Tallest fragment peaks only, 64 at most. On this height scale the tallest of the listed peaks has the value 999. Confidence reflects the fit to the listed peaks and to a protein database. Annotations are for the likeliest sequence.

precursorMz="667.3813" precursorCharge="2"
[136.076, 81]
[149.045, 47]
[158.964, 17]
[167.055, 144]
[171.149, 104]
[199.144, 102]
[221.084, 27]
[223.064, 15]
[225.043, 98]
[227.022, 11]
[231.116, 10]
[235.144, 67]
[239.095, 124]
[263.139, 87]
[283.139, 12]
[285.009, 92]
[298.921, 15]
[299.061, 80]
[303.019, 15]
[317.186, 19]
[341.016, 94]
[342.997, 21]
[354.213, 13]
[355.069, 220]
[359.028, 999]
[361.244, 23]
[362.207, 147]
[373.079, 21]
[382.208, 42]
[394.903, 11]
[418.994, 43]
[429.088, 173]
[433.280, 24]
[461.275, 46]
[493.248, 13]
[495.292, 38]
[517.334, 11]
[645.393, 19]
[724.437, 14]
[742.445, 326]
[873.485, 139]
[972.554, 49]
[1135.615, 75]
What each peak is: 361.244 y3, 517.334 y5, 645.393 y7, 742.445 y8, 873.485 y9, 972.554 y10, 1135.615 y11, 199.144 b2, 362.207 b3, 461.275 b4, 724.437 y8-H2O, 171.149 a2, 433.280 a4, 283.139 PGAG internal, 382.208 PGAGV internal, 493.248 VYVM internal, 495.292 PGAGVI internal, 136.076 imm(Y)
Rank 1: VVYVMPGAGVITK [high]
Mods: none | Molecular formula: C62H104N14O16S | Monoisotopic mass: 1332.7475 Da | Error: +0.4 ppm | Explained intensity: 34% | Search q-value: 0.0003

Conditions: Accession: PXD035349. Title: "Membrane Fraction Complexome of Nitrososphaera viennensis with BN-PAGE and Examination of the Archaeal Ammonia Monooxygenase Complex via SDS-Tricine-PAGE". Organism: Nitrososphaera viennensis EN76. The study characterises the membrane protein complexes of the ammonia-oxidizing archaeon Nitrososphaera viennensis to determine the subunit composition of the ammonia monooxygenase (AMO) complex. Membrane proteins from bioreactor-grown cells were separated by blue native PAGE, and gel bands were analysed by proteomics. The main AMO band was further resolved by SDS-Tricine-PAGE, and an AmoC band was digested with trypsin, chymotrypsin or GluC to distinguish AmoC homologs. Conditions of this sample: strain: EN76; material: membrane fraction; medium: freshwater medium with ammonium chloride and pyruvate; setting: continuous bioreactor culture; extract: n-dodecyl-beta-D-maltoside solubilised membrane proteins, gel bands. Proteins were proteolysed with trypsin. The instrument was Q Exactive HF. Fragments with a clear isotope pattern were recalculated as singly charged ions.